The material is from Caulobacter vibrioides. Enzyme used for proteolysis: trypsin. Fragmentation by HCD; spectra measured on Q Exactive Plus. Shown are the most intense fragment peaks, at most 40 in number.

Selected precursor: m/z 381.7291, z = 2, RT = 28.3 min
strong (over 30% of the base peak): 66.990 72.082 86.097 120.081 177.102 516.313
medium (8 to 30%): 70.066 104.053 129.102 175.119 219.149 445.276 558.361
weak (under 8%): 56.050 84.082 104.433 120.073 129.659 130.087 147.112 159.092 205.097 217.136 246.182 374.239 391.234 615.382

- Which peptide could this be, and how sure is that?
  GFLAGAVK, almost certain, 99%

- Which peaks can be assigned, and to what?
  72.082 is Imm-V | 84.082 is Imm-K-NH3 | 86.097 is Imm-L/I | 120.081 is Imm-F | 129.102 is y1-H2O+ | 130.087 is y1-NH3+ | 147.112 is y1+ | 177.102 is a2+ | 205.097 is b2+ | 246.182 is y2+ | 374.239 is y4+ | 445.276 is y5+ | 558.361 is y6+

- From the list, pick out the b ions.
  b2.

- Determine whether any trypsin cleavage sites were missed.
  It has none.